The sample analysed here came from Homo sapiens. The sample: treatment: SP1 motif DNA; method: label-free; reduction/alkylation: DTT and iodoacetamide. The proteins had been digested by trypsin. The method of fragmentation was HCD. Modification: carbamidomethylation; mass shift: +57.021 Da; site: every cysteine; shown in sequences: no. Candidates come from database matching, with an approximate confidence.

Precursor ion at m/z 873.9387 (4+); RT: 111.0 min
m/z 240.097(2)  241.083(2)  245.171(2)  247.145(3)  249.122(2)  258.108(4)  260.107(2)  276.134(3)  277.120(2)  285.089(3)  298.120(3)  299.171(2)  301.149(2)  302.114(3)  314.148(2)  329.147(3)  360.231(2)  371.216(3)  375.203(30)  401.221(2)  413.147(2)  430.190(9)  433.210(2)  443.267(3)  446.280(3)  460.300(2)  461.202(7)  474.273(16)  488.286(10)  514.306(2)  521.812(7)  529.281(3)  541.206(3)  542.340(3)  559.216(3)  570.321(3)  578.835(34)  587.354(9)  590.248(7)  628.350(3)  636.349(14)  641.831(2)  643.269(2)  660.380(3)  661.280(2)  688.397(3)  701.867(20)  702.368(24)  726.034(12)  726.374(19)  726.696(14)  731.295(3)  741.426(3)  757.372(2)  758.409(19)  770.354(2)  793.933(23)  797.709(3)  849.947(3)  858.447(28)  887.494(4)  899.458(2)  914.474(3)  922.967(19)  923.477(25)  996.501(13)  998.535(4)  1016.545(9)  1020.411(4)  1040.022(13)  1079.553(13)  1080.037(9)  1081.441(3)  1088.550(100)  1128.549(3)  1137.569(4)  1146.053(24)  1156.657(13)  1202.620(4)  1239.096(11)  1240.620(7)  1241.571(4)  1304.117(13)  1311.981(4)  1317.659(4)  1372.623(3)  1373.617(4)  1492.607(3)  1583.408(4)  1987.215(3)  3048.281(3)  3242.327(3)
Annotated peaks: QE-H2O internal (240.097), FV internal (247.145), FE-CO internal (249.122), QE internal (258.108), QF internal (276.134), FE internal (277.120), TAQ internal (301.149), WD internal (302.114), AQE internal (329.147), FVI internal (360.231), b3 (375.203), TAQE internal (430.190), a4 (446.280), PSFE internal (461.202), b4 (474.273), QFVI internal (488.286), y9(2+) (521.812), QEWD internal (559.216), b5-NH3 (570.321), y10(2+) (578.835), b5 (587.354), PSFEE internal (590.248), y11(2+) (636.349), PSFEEA internal (661.280), b6 (688.397), y12(2+) (701.867), y12(2+) M+1 (702.368), y19(3+) (726.034), y19(3+) M+1 (726.374), b7-H2O (741.426), y13(2+) (758.409), y14(2+) (793.933), y15-NH3(2+) (849.947), y15(2+) (858.447), b8 (887.494), y16(2+) (922.967), y16(2+) M+1 (923.477), y17(2+) (996.501), b9-H2O (998.535), b9 (1016.545), y18(2+) (1040.022), y19-H2O(2+) (1079.553), y19-NH3(2+) (1080.037), y19(2+) (1088.550), y20(2+) (1146.053), y10 (1156.657), b10 (1202.620), y21(2+) (1239.096), b11 (1317.659)
Peptide call: VQFVITAQEWDPSFEEALMDNPSLAFVRPR [98%]
Elemental formula: C159H238N40O47S
Precursor mass error: +2.1 ppm
Intensity explained: 81%
Backbone bonds with an ion: 18 of 29
Protein's organism: Homo sapiens
Observed mass: 3491.726 Da